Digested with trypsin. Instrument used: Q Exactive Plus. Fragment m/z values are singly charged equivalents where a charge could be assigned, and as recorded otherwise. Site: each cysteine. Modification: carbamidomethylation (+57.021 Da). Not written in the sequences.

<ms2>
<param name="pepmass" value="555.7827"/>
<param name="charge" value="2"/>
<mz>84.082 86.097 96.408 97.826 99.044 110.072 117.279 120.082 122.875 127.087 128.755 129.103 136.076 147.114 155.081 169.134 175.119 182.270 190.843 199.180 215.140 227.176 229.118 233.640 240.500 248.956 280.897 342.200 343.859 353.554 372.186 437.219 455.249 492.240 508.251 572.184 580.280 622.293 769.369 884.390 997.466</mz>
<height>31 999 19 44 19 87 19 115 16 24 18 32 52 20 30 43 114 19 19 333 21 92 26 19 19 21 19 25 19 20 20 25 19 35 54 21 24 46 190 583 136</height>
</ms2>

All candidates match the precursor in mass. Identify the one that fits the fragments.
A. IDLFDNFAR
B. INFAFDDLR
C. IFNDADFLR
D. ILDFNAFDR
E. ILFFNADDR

D; ILDFNAFDR. Matched b and y ions stand at 6 for A, 2 for B, 2 for C, 9 for D and 4 for E.

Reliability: secure
Matched peaks: 86.097 imm L/I | 884.390 y7 | 199.180 a2 | 769.369 y6 | 997.466 y8 | 120.082 imm F | 175.119 y1 | 227.176 b2 | 508.251 y4 | 622.293 y5 | 229.118 int LD | 437.219 y3 | 342.200 b3